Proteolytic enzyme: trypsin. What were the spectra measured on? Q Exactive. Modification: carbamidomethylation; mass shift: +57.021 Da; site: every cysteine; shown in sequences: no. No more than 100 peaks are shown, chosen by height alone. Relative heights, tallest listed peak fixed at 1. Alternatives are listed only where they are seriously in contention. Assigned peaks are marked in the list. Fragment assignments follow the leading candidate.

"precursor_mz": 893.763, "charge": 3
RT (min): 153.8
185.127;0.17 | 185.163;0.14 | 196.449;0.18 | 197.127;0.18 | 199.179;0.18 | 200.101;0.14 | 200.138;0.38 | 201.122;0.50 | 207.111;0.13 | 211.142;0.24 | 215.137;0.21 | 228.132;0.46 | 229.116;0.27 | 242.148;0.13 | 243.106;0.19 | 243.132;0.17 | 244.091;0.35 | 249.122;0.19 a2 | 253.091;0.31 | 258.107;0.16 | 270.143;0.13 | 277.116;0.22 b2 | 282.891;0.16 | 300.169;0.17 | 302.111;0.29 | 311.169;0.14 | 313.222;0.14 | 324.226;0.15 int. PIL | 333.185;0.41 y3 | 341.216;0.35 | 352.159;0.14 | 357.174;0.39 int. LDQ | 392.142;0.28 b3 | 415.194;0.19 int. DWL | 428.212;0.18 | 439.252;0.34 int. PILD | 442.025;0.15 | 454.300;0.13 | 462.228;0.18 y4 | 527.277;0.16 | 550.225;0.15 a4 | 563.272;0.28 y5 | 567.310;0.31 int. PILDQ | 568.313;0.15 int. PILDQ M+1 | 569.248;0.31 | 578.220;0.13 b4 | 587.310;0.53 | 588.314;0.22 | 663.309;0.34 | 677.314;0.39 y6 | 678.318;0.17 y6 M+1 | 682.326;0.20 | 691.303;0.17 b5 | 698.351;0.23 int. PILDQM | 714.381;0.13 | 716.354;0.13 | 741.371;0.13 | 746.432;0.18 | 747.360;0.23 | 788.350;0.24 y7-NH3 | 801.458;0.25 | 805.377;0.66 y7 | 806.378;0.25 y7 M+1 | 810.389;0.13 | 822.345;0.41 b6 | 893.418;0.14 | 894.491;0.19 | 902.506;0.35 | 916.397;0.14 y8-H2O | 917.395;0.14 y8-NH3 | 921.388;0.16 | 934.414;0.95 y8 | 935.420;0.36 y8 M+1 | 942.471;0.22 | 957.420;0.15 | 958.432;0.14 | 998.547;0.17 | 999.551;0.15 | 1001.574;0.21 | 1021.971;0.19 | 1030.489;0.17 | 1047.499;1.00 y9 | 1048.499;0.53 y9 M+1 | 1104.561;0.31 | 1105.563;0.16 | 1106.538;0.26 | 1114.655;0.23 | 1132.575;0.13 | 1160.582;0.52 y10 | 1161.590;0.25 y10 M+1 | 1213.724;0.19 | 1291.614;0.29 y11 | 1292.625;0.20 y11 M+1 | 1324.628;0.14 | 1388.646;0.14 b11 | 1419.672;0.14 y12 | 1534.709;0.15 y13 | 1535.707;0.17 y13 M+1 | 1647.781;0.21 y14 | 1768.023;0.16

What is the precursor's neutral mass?
In daltons, 2678.267, from (m/z − 1.00728) × 3.

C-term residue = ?
Residue: arginine (R).

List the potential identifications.
FEDWLMPILDQMLLEQNTEGTR, 99%
Probably co-isolated: NILIMAGDEASTIAEIIEECGGLEK [z=3] - 228.132: b2, 341.216: b3, 454.300: b4, 663.309: y6, 921.388: y8